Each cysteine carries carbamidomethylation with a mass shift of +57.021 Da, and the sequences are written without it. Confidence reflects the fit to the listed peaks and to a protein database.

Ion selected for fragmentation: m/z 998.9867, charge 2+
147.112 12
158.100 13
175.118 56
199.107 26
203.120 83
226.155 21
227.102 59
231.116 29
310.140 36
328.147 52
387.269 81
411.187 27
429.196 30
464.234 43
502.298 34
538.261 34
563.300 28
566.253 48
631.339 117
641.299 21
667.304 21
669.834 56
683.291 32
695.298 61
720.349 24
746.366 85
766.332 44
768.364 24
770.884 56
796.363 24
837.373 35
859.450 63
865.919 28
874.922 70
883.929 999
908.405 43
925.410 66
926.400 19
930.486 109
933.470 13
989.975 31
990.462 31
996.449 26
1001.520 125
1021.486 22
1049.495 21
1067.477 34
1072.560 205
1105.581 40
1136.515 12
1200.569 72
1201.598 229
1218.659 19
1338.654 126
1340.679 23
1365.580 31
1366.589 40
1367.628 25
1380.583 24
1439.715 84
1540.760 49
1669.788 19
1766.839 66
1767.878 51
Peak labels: 175.118 (y1), 387.269 (y3), 502.298 (y4), 631.339 (y5), 746.366 (y6), 859.450 (y7), 930.486 (y8), 1001.520 (y9), 1072.560 (y10), 1201.598 (y11), 1338.654 (y12), 669.834 (y12^2+), 1439.715 (y13), 720.349 (y13^2+), 1540.760 (y14), 770.884 (y14^2+), 1669.788 (y15), 1766.839 (y16), 883.929 (y16^2+), 933.470 (y17^2+), 231.116 (b2), 796.363 (b7), 925.410 (b8), 996.449 (b9), 1067.477 (b10), 874.922 (y16-H2O^2+), 641.299 (b6-H2O), 203.120 (a2), 768.364 (a7), 989.975 (precursor-H2O^2+), 990.462 (precursor-NH3^2+), 199.107 (internal PE-CO), 227.102 (internal PE), 310.140 (internal PET-H2O), 328.147 (internal PET), 429.196 (internal PETT), 566.253 (internal PETTH), 695.298 (internal PETTHE)
Rank 1: MVPETTHEAAAIDEDVLR 0.99
Formula: C84H137N23O31S; Calculated monoisotopic mass: 1995.9572 Da; Matched intensity: 81%; Organism: Homo sapiens; Neutral mass: 1995.959 Da

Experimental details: Sample species: Homo sapiens. The fragmentation method was HCD.